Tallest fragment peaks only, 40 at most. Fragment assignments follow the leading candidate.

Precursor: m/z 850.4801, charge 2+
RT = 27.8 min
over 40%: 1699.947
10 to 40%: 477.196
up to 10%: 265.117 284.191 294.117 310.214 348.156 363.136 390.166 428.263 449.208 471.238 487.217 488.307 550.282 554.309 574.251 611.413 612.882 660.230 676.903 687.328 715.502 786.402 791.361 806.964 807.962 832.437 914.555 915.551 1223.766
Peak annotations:
488.307 y4
914.555 y8
1223.766 y11
676.903 y12^2
806.964 y14^2
348.156 b3
477.196 b4
574.251 b5
687.328 b6
786.402 b7
1699.947 precursor
310.214 int. PIV
390.166 int. PYE
487.217 int. PYEP
Interpretation: SPYEPIVAELLLEVK
Reliability: almost certain, 99%
Not ruled out: none
Matched intensity: 83%
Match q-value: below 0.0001
Species: Saccharomyces cerevisiae
Neutral mass: 1698.946 Da
Stretches of unproven order: P2-Y3, A8-L11, L12-K15

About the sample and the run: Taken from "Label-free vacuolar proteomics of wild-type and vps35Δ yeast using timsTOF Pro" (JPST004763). Sample: Saccharomyces cerevisiae. Digestion of the proteins employed trypsin. What were the spectra measured on? timsTOF Pro.